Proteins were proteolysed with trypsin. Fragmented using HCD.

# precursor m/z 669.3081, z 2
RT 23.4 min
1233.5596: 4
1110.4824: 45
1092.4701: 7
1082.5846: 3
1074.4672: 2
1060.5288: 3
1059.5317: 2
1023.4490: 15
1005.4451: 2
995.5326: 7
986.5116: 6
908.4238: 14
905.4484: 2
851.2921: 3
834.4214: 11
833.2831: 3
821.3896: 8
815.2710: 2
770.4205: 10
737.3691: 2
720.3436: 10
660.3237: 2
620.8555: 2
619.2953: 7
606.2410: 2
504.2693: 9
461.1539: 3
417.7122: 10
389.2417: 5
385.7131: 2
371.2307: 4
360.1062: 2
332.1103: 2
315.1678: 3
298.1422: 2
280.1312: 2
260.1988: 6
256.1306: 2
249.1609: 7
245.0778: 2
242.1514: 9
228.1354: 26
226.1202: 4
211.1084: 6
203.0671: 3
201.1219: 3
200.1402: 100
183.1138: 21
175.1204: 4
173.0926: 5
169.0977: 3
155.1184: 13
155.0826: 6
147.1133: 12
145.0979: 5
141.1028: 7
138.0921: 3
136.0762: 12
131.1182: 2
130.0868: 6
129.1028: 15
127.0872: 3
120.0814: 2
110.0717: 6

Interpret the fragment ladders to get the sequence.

A precursor at m/z 669.3081 with charge 2+ means a neutral mass of 1336.602 Da.

y series read C-terminus first; origin at water plus a proton (19.018):
y1 147.1133: +128.0955 = K
y2 260.1988: +113.0855 = L/I
y3 389.2417: +129.0429 = E
y4 504.2693: +115.0276 = D
y5 619.2953: +115.0260 = D
y6 720.3436: +101.0483 = T
y7 821.3896: +101.0460 = T
y8 908.4238: +87.0342 = S
y9 1023.4490: +115.0252 = D
y10 1110.4824: +87.0334 = S
Step from the last y ion to MH+: 227.13 = possibly A + R, or L/I + N, or Q + V

Take a proton (1.007) as the start and read the b series from the N-terminus:
b2 228.1354: +227.1281 = possibly A + R, or L/I + N, or Q + V
b3 315.1678: +87.0324 = S

Sequence with mass gaps: [gap 227.1281]SDSTTDDELK. Mass does not tell L from I, so L stands for either.

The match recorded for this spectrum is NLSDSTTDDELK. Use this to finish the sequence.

Gap 227.1281 -> NL (227.127)
Total: 1336.599 Da calculated, 1336.602 Da from the precursor.

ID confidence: high
Annotation:
200.1402	a2
1110.4824	y10
228.1354	b2
183.1138	internal LS-H2O
1023.4490	y9
129.1028	y1-H2O
908.4238	y8
147.1133	y1
720.3436	y6
504.2693	y4
821.3896	y7
619.2953	y5
1092.4701	y10-H2O
211.1084	b2-NH3
260.1988	y2
130.0868	y1-NH3
389.2417	y3
371.2307	y3-H2O
315.1678	b3
201.1219	internal LS
461.1539	internal TDDE
203.0671	internal SD
298.1422	b3-NH3
1005.4451	y9-H2O
332.1103	internal TDD
360.1062	internal DDE
245.0778	internal DE